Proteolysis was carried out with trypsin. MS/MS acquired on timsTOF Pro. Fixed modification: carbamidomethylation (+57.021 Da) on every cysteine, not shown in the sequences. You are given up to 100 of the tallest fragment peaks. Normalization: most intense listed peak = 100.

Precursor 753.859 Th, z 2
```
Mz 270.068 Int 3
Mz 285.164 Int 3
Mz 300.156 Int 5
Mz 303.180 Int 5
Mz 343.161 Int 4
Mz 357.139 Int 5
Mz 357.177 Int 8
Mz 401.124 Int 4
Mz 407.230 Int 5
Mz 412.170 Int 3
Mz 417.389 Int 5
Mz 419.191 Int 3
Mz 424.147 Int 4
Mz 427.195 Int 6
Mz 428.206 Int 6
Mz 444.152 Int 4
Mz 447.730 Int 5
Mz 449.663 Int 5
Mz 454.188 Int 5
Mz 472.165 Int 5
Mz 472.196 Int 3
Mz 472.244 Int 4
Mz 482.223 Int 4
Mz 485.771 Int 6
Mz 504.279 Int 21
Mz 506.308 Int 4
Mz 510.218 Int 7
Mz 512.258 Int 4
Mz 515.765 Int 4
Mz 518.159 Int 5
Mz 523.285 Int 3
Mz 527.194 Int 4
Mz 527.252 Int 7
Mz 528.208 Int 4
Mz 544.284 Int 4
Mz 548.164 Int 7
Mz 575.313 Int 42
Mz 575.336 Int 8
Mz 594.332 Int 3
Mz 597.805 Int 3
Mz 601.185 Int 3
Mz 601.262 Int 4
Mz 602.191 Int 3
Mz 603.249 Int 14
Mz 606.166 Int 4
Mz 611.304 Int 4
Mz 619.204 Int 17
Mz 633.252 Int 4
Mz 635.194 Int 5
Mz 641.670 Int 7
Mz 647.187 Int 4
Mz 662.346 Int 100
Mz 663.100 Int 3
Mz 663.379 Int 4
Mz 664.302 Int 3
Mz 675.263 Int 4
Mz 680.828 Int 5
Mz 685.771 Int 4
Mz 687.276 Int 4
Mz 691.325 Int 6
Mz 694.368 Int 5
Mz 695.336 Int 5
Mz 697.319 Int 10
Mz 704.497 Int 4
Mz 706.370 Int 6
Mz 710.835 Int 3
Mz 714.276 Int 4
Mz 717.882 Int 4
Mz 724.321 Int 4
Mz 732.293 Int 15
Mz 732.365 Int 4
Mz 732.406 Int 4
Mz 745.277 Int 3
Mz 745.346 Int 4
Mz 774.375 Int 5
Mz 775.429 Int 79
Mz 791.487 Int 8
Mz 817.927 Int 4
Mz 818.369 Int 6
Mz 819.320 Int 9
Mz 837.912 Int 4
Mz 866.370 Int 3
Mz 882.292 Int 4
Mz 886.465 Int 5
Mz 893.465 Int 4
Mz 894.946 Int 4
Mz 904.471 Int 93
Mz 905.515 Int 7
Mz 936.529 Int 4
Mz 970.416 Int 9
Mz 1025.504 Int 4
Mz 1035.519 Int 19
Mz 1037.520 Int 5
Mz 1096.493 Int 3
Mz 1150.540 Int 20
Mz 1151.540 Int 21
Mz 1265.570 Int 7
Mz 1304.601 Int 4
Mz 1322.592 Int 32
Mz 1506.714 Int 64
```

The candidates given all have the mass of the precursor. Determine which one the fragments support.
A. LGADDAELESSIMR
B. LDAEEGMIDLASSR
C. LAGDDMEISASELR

It is C, LAGDDMEISASELR. Matching b and y ions: 6 for A, 2 for B and 14 for C.

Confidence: firm
Interpreted peaks: [(357.177, "b4"), (454.188, "b5-H2O"), (472.196, "b5"), (504.279, "y4"), (575.313, "y5"), (603.249, "b6"), (662.346, "y6"), (697.319, "y13 2+"), (714.276, "b7-H2O"), (732.293, "b7"), (745.346, "p-NH3 2+"), (775.429, "y7"), (886.465, "y8-H2O"), (904.471, "y8"), (1035.519, "y9"), (1150.540, "y10"), (1151.540, "y10 M+1"), (1265.570, "y11"), (1304.601, "y12-H2O"), (1322.592, "y12"), (1506.714, "p")]